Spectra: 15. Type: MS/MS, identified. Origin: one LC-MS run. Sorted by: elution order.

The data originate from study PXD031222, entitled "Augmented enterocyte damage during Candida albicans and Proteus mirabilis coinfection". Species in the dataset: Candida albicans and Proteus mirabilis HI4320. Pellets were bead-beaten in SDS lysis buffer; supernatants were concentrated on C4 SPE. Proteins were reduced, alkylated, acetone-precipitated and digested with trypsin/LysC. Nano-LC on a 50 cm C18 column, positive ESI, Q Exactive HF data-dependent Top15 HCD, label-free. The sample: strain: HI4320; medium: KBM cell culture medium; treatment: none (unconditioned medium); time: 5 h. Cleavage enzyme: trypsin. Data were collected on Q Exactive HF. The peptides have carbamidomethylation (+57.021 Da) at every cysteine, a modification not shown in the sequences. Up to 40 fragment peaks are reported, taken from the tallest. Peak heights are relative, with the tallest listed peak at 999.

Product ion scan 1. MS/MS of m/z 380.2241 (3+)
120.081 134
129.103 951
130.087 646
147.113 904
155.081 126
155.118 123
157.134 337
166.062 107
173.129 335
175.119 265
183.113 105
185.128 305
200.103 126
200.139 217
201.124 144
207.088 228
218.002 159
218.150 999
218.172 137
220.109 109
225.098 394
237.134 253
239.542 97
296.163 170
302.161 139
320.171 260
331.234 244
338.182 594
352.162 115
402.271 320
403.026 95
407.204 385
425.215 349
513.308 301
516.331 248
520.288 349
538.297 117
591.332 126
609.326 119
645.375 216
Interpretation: TVHSLAQALAK
Confidence: 0.99
Close rivals: none close
Mods: none
Monoisotopic mass: 1137.6506 Da
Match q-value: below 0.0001
Species: Proteus mirabilis
Identified fragments:
129.103 y1-H2O
130.087 y1-NH3
147.113 y1
157.134 internal LA-CO
173.129 a2
183.113 b2-H2O
185.128 internal LA
200.103 internal AQ
200.139 y2-H2O
201.124 b2
207.088 internal HS-H2O
218.150 y2
225.098 internal HS
237.134 internal VH
296.163 b6-H2O^2+
320.171 b3-H2O
331.234 y3
338.182 b3
402.271 y4
407.204 b4-H2O
425.215 b4
513.308 y5-NH3
520.288 b5-H2O
538.297 b5

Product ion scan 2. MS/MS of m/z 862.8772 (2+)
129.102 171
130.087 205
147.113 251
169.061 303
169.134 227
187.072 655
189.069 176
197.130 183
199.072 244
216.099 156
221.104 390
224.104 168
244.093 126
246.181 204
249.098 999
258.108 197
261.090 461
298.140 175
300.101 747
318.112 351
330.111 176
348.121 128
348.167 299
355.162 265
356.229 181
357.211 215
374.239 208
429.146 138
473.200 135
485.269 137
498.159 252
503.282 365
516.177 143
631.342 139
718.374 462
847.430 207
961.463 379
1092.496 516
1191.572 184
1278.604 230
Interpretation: EGMESVMNESQEQVK
Confidence: 0.99
Close rivals: none close
Mods: none
Monoisotopic mass: 1723.7393 Da
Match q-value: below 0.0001
Species: Proteus mirabilis
Identified fragments:
129.102 y1-H2O
130.087 y1-NH3
147.113 y1
169.061 b2-H2O
187.072 b2
189.069 internal GM
216.099 internal SQ
244.093 internal NE
246.181 y2
258.108 internal QE
261.090 internal ME
300.101 b3-H2O
318.112 b3
330.111 internal MES-H2O
348.121 internal MES
356.229 y3-H2O
357.211 y3-NH3
374.239 y3
429.146 b4-H2O
473.200 internal SQEQ
485.269 y4-H2O
503.282 y4
516.177 b5-H2O
631.342 y5
718.374 y6
961.463 y8
1092.496 y9
1191.572 y10
1278.604 y11

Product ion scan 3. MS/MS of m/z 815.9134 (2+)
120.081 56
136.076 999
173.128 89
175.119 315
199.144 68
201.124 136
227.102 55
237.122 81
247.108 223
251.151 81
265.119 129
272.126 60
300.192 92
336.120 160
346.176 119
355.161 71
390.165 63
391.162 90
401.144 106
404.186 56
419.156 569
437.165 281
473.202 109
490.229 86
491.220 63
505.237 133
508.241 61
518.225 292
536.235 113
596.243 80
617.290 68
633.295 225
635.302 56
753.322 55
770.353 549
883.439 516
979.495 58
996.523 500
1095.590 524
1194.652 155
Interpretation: GDYTVVIIHQTNDR
Confidence: 0.99
Close rivals: none close
Mods: none
Monoisotopic mass: 1629.8111 Da
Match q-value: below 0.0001
Species: Proteus mirabilis
Identified fragments:
136.076 Y immonium
173.128 internal TV-CO
175.119 y1
199.144 internal VV
201.124 internal TV
237.122 internal YT-CO
247.108 internal YT-H2O
251.151 internal IH
265.119 internal YT
300.192 internal TVV
336.120 b3
404.186 y3
419.156 b4-H2O
437.165 b4
505.237 y4
508.241 a5
518.225 b5-H2O
536.235 b5
617.290 b6-H2O
633.295 y5
635.302 b6
753.322 y6-NH3
770.353 y6
883.439 y7
979.495 y8-NH3
996.523 y8
1095.590 y9
1194.652 y10

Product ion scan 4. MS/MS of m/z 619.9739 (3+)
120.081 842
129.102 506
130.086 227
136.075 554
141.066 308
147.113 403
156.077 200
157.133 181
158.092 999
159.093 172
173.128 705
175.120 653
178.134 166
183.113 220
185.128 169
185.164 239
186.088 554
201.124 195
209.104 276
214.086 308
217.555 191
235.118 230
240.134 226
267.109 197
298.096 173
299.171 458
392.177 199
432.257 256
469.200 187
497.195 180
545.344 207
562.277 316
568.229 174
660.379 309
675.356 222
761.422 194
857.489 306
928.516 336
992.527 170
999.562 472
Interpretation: NALAGACHAATQM[Oxidation]LGISR
Confidence: 0.90
Close rivals: none close
Mods: oxidation on M13
Monoisotopic mass: 1856.8985 Da
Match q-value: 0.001
Species: Proteus mirabilis
Identified fragments:
158.092 a2
175.120 y1
186.088 b2
299.171 b3
432.257 y4
545.344 y5
675.356 y6-NH3
857.489 y8-CH4SO
992.527 y9
999.562 y10-CH4SO

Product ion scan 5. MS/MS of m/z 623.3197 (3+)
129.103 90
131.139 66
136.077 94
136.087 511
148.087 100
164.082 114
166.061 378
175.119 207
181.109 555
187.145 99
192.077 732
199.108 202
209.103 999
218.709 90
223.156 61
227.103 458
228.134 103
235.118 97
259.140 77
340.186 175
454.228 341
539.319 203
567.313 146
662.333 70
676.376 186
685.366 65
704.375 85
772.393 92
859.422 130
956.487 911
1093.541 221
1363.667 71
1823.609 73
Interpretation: AHPEINLHPSSFYVTR
Confidence: 0.99
Close rivals: none close
Mods: none
Monoisotopic mass: 1866.9377 Da
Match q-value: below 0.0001
Species: Proteus mirabilis
Identified fragments:
136.077 Y immonium
175.119 y1
181.109 a2
199.108 internal PE-CO
209.103 b2
227.103 internal PE
228.134 internal IN
235.118 internal HP
259.140 y2-NH3
340.186 internal PEI
454.228 internal PEIN
567.313 internal PEINL
662.333 b6
685.366 y5
704.375 internal PEINLH
772.393 y6
859.422 y7
956.487 y8
1093.541 y9

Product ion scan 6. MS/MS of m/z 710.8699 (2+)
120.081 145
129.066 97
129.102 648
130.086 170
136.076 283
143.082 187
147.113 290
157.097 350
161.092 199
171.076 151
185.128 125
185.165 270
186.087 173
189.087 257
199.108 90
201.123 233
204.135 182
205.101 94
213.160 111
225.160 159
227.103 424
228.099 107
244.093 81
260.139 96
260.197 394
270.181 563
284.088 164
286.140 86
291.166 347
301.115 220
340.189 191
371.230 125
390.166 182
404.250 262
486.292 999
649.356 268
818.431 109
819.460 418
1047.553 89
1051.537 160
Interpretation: STGQDIGIYPEIK
Confidence: 0.99
Close rivals: none close
Mods: none
Monoisotopic mass: 1419.7246 Da
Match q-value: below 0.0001
Species: Proteus mirabilis
Identified fragments:
129.102 y1-H2O
130.086 y1-NH3
136.076 Y immonium
147.113 y1
161.092 a2
171.076 b2-H2O
189.087 b2
228.099 b3-H2O
260.197 y2
286.140 internal DIG
301.115 internal GQD
340.189 internal PEI
371.230 y3-H2O
390.166 internal YPE
486.292 y4
649.356 y5
819.460 y7
Probably co-isolated: GVLVTMNNSVISGK (2+), giving b2 157.097, y2 204.135, b3 270.181, y3 291.166, y4 404.250, y8 818.431

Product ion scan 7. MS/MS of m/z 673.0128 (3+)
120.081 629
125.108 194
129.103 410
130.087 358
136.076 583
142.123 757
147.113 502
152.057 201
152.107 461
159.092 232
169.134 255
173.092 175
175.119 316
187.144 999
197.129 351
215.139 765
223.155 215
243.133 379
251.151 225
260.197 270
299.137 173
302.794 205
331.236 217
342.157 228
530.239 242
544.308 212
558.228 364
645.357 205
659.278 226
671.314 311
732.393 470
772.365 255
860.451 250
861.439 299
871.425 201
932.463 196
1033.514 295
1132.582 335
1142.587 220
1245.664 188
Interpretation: LTSEGFHIVTAESGQEALK
Confidence: 0.99
Close rivals: none close
Mods: none
Monoisotopic mass: 2016.0164 Da
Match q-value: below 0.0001
Species: Proteus mirabilis
Identified fragments:
120.081 F immonium
129.103 y1-H2O
130.087 y1-NH3
147.113 y1
173.092 internal TA
187.144 a2
197.129 b2-H2O
215.139 b2
223.155 internal HI-CO
251.151 internal HI
260.197 y2
331.236 y3
342.157 internal GFH
645.357 y6
732.393 y7
772.365 b7
861.439 y8
932.463 y9
1033.514 y10
1132.582 y11
1245.664 y12

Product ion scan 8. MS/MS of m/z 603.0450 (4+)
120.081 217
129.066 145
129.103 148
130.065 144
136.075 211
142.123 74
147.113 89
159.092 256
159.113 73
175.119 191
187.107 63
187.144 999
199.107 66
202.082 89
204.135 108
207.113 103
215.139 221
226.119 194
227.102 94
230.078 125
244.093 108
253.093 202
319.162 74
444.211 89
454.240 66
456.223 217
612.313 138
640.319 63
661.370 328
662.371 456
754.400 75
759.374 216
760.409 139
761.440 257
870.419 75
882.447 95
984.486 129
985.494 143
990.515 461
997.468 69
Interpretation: AGDSNVARPEWLEPQFGVHDGK
Confidence: 0.90
Close rivals: none close
Mods: none
Monoisotopic mass: 2408.1509 Da
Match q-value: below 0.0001
Species: Proteus mirabilis
Identified fragments:
120.081 F immonium
129.066 b2
129.103 y1-H2O
147.113 y1
159.092 W immonium
187.107 y2-NH3
204.135 y2
244.093 b3
319.162 y3
454.240 internal ARPE
456.223 y4
612.313 y6
759.374 y7
870.419 y8-NH3
984.486 y9
985.494 y9 M+1
997.468 b10

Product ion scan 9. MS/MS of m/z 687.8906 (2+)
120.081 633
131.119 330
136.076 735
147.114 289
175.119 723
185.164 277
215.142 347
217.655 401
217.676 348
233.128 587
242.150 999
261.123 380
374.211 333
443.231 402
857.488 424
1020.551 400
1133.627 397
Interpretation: IQIYGELALAQR
Confidence: 0.90
Close rivals: none close
Mods: none
Monoisotopic mass: 1373.7667 Da
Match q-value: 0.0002
Species: Proteus mirabilis
Identified fragments:
136.076 Y immonium
175.119 y1
242.150 b2
374.211 y3
857.488 y8
1020.551 y9
1133.627 y10

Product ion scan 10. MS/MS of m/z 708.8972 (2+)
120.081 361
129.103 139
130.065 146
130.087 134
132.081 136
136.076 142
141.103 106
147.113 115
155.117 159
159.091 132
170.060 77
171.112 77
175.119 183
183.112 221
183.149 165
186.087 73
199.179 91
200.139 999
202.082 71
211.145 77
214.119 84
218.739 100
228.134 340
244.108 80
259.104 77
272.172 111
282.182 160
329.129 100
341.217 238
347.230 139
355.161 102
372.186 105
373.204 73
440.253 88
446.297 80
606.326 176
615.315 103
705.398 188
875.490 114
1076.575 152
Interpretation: NLLNSGIVCVSIK
Confidence: 0.99
Close rivals: none close
Mods: only the fixed ones
Monoisotopic mass: 1415.7806 Da
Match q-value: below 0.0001
Species: Proteus mirabilis
Identified fragments:
129.103 y1-H2O
130.087 y1-NH3
147.113 y1
171.112 internal GI
200.139 a2
202.082 internal NS
228.134 b2
259.104 internal NSG
341.217 b3
347.230 y3
372.186 internal LNSG
446.297 y4
606.326 y5
705.398 y6
1076.575 y10

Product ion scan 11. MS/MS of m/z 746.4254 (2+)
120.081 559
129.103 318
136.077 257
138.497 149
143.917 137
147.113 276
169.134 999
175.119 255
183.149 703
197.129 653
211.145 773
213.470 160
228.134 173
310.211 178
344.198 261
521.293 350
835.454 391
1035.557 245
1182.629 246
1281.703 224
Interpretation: LPVFSISNITSSVK
Confidence: 0.90
Close rivals: none close
Mods: none
Monoisotopic mass: 1490.8344 Da
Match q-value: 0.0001
Species: Proteus mirabilis
Identified fragments:
120.081 F immonium
129.103 y1-H2O
147.113 y1
169.134 internal PV-CO
183.149 a2
197.129 internal PV
211.145 b2
228.134 internal NI
310.211 b3
344.198 internal PVF
521.293 y5
835.454 y8
1035.557 y10
1182.629 y11
1281.703 y12

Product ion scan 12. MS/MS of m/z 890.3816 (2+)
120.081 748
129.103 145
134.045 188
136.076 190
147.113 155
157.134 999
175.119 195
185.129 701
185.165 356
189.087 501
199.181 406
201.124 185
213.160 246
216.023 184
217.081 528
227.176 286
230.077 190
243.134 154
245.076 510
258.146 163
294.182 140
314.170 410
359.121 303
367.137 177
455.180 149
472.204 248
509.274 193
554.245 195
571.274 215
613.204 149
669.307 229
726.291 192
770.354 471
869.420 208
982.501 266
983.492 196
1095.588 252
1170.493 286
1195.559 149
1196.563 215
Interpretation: ALEMIDMHGGDLFSED
Confidence: 0.90
Close rivals: none close
Mods: none
Monoisotopic mass: 1778.7491 Da
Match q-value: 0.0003
Species: Proteus mirabilis
Identified fragments:
120.081 F immonium
134.045 y1
157.134 a2
185.129 b2
230.077 internal GGD
245.076 y2-H2O
314.170 b3
367.137 internal HGGD
1170.493 b11
Probably co-isolated: VLDNEIILVTCGSAFK (2+), giving y1 147.113, b2 213.160, y2 294.182, y5 509.274, b5 571.274, y6 669.307, y7 770.354, y8 869.420, y9 982.501, y10 1095.588

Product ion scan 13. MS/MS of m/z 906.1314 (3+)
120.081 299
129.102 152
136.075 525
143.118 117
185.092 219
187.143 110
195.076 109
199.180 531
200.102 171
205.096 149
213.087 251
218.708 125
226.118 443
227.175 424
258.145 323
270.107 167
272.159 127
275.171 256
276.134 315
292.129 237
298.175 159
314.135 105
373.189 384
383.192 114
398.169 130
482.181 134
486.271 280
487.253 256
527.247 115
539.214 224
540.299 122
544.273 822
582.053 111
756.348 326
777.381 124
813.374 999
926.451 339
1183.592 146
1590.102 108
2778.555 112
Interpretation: LLETTPQFLYQAQSGLIGPDGPDQK
Confidence: 0.90
Close rivals: none close
Mods: none
Monoisotopic mass: 2715.3756 Da
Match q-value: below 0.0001
Identified fragments:
120.081 F immonium
129.102 y1-H2O
136.075 Y immonium
185.092 internal PD-CO
199.180 a2
200.102 internal QA
213.087 internal PD
226.118 internal PQ
227.175 b2
258.145 y2-NH3
270.107 internal GPD
275.171 y2
276.134 internal QF
292.129 internal YQ
373.189 internal PQF
383.192 internal IGPD
398.169 internal GPDQ
486.271 internal PQFL
487.253 y4
527.247 y5-NH3
540.299 b5-H2O
544.273 y5
756.348 y7
813.374 y8
926.451 y9
1183.592 y12

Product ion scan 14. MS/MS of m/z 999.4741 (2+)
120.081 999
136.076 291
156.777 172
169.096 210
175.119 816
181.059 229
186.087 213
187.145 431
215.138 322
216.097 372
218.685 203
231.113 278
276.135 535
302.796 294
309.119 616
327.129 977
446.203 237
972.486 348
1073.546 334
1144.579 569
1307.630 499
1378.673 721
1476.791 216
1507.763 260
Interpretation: ESQFQAYATFNEFFIR
Confidence: 0.90
Close rivals: none close
Mods: none
Monoisotopic mass: 1996.9319 Da
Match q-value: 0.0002
Species: Proteus mirabilis
Identified fragments:
120.081 F immonium
136.076 Y immonium
175.119 y1
216.097 internal SQ
276.135 internal QF
327.129 b3-H2O
972.486 y7
1073.546 y8
1144.579 y9
1307.630 y10
1378.673 y11

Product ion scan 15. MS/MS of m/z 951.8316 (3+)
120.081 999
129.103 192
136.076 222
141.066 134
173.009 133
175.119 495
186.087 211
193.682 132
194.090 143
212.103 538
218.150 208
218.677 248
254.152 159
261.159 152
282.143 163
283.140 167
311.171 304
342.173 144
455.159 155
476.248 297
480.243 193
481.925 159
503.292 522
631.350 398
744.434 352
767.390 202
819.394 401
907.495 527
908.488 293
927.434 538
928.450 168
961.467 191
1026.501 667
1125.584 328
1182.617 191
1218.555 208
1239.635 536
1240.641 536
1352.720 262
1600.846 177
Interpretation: VPANTSLDEVVQTFIGQFYLQGSAIR
Confidence: 0.90
Close rivals: none close
Mods: none
Monoisotopic mass: 2852.4709 Da
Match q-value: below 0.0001
Species: Proteus mirabilis
Identified fragments:
120.081 F immonium
136.076 Y immonium
175.119 y1
186.087 internal AN
261.159 internal FI
283.140 internal PAN
476.248 internal VQTF
503.292 y5
631.350 y6
744.434 y7
907.495 y8
927.434 b9
1026.501 b10
1125.584 b11
1182.617 y10
1239.635 y11
1240.641 y11 M+1
1352.720 y12
1600.846 y14